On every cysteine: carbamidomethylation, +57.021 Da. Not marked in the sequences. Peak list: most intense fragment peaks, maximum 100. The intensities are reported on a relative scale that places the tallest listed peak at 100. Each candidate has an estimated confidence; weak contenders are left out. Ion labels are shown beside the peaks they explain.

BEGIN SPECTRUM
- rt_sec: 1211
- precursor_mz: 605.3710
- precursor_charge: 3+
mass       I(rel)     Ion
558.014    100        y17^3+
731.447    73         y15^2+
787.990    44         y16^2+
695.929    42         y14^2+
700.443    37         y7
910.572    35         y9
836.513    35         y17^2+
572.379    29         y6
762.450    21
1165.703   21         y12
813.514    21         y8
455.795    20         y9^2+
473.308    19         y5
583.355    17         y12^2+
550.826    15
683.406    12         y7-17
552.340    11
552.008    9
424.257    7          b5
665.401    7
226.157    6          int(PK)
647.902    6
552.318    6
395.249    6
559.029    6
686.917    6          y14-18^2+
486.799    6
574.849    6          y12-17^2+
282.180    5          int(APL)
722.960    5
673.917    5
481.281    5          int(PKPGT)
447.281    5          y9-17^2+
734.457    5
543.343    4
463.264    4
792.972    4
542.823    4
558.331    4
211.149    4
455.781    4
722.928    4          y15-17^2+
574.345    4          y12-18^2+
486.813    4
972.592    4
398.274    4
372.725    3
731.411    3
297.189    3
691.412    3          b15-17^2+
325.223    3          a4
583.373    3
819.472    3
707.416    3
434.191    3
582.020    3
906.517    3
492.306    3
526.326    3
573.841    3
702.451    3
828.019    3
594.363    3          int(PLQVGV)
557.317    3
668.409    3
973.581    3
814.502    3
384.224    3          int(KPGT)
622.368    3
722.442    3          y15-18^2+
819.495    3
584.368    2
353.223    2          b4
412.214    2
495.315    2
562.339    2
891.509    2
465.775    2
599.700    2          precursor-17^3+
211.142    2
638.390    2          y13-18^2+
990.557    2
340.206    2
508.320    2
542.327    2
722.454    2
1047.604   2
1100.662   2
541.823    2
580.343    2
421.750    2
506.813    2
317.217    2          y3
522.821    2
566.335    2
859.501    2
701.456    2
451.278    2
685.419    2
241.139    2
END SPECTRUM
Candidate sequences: {"AAPLAPKPGTPLQVGVGLK": 0.99}
Mods: none | Chemical formula: C84H144N22O22 | Calculated monoisotopic mass: 1813.0826 Da | Mass error: +4.7 ppm | Precursor neutral mass: 1813.091 Da

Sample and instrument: The enzyme used for digestion was trypsin. Data were collected on timsTOF Pro.